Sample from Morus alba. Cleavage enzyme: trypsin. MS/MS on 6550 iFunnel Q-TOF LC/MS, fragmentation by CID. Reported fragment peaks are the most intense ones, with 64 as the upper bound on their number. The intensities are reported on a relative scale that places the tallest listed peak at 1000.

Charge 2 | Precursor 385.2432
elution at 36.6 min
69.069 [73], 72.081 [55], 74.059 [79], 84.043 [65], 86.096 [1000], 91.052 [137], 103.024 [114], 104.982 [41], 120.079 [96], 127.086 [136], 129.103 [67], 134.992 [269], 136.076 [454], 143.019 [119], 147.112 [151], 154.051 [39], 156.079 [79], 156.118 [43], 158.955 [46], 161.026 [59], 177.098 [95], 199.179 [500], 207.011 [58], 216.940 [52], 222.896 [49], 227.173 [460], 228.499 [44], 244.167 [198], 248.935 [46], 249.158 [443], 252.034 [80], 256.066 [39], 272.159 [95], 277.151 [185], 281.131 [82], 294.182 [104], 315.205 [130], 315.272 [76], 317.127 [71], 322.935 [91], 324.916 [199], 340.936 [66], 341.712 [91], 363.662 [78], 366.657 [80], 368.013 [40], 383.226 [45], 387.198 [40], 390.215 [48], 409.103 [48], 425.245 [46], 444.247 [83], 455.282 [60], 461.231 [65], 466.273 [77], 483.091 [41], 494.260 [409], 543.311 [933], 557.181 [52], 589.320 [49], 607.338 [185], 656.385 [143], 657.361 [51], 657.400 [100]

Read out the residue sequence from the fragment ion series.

The neutral mass of the precursor (m/z 385.2432, 2+) is 768.472 Da.

The y series is read from the C-terminus and starts from water plus a proton (19.018):
y1 147.112: +128.094 = K
y2 244.167: +97.055 = P
y3 315.205: +71.038 = A
y4 444.247: +129.042 = E
y5 543.311: +99.064 = V
y6 656.385: +113.074 = L/I
Taking the last y ion from MH+ leaves 113.09 = L/I

b ladder as read from the N-terminus, with a proton (1.007) as the base:
b2 227.173: +226.166 = a gap consistent with L/I + L/I
b4 455.282: +228.109 = a gap, perhaps D + L/I, or E + V, or M + P
Last b -> MH+ - H2O (whole peptide): 296.19 = an unassigned stretch

Peptide: LLVEAPK | calculated mass: 768.475 Da. The masses do not tell L from I, so that choice is not read from the ladders.

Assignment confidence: very strong, 99%
Fragment ions:
m/z 72.08: immonium V
m/z 84.04: immonium E-18
m/z 86.10: immonium L/I
m/z 129.10: y1-18
m/z 147.11: y1
m/z 199.18: a2
m/z 227.17: b2
m/z 244.17: y2
m/z 272.16: y5^2
m/z 315.21: y3
m/z 444.25: y4
m/z 455.28: b4
m/z 543.31: y5
m/z 656.39: y6